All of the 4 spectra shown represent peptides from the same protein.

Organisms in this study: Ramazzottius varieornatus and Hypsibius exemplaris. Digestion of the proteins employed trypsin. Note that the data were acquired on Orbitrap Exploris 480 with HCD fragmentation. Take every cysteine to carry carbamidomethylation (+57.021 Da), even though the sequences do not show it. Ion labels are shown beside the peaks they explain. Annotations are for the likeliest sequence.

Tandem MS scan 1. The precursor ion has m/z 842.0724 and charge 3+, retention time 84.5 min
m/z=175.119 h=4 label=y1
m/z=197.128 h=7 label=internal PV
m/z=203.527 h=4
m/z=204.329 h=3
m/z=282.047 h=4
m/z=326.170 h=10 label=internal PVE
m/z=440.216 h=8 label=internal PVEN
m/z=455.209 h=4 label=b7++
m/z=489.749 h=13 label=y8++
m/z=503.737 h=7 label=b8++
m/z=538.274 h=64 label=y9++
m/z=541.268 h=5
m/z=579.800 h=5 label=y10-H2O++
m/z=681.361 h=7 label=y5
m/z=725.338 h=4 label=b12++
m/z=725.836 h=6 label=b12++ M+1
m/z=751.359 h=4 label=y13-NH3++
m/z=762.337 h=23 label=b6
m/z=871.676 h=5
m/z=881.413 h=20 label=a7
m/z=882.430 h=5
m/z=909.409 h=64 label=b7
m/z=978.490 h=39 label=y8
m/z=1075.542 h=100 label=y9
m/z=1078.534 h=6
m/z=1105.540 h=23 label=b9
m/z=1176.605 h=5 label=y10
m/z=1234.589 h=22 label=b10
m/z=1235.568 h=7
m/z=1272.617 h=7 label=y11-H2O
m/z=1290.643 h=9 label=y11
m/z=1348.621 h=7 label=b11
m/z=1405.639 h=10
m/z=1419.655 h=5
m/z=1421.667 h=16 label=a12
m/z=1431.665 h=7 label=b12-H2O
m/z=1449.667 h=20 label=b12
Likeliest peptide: REEPSYFPVENTPPAETYLER
Confidence in the match: 99%

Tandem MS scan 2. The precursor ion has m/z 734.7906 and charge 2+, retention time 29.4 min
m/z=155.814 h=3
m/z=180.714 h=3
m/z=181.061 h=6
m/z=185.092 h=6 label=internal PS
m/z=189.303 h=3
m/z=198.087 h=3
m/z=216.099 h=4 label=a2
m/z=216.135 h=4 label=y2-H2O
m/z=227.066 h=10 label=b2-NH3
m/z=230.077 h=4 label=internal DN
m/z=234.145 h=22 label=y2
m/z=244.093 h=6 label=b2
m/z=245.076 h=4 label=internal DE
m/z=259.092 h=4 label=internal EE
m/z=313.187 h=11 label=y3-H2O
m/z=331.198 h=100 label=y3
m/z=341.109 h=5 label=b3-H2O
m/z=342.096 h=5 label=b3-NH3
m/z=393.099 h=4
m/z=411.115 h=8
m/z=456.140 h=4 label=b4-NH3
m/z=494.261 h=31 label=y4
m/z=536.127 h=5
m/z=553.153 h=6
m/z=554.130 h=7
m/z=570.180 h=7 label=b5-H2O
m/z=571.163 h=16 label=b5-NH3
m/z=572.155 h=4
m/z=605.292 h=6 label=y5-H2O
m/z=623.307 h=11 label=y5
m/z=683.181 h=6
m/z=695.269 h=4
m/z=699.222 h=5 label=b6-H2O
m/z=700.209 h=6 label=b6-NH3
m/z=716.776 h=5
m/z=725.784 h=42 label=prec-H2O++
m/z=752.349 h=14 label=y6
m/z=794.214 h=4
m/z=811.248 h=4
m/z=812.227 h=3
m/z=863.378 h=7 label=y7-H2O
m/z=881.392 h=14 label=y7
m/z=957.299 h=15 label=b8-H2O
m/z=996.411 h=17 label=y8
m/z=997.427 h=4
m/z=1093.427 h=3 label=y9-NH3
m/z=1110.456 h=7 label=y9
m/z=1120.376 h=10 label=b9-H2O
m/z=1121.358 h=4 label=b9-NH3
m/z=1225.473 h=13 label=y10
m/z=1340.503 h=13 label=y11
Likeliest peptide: QDDNDEEEYPSK
Confidence in the match: 99%

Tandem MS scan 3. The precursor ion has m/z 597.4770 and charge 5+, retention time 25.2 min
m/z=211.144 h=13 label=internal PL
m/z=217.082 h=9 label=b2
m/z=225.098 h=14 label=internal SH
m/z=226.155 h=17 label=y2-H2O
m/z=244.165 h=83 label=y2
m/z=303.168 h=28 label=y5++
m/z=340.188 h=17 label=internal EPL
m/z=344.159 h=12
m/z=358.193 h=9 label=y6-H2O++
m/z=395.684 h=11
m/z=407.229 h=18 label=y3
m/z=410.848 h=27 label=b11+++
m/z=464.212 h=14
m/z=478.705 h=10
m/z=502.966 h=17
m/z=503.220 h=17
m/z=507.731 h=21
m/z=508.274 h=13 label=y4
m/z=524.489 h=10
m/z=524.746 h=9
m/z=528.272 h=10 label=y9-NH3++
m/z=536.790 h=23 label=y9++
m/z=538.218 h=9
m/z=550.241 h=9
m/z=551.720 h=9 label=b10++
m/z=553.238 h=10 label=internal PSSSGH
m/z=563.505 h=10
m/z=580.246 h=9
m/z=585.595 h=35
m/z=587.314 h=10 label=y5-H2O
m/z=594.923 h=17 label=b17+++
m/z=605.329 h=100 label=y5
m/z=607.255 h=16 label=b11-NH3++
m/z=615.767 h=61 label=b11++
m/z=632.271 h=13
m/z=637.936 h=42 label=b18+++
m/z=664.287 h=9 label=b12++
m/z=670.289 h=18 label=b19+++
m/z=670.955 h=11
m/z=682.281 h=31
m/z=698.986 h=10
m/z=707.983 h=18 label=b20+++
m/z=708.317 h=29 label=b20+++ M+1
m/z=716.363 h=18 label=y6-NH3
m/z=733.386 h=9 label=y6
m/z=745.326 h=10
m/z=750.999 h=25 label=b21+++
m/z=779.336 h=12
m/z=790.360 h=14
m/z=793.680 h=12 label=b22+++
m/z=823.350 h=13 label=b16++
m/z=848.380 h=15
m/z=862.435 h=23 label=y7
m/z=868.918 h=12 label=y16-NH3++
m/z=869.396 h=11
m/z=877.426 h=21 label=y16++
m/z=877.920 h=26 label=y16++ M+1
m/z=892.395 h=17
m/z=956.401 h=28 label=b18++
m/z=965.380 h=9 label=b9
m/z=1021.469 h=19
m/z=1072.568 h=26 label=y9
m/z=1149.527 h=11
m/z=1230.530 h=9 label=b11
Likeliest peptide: DTSHHEGSNHKPSSSGHEPLEQPTYPK
Confidence in the match: 99%

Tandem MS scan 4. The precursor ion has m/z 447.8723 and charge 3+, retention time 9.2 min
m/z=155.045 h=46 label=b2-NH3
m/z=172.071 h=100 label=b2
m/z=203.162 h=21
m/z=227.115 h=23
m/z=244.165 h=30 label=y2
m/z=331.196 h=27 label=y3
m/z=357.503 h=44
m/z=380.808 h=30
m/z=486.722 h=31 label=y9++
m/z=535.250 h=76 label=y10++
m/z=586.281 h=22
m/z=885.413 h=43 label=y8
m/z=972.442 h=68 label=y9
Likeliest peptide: GNTPSSSNHESPK
Confidence in the match: 99%

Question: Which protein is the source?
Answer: Uncharacterized protein (RvY_14833-1, A0A1D1VUF8, Ramazzottius varieornatus).

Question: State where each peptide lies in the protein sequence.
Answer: REEPSYFPVENTPPAETYLER (382-402), GNTPSSSNHESPK (1091-1103), QDDNDEEEYPSK (1109-1120), DTSHHEGSNHKPSSSGHEPLEQPTYPK (1276-1302).

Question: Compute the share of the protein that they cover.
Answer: 5% coverage, from 73 of 1490 residues.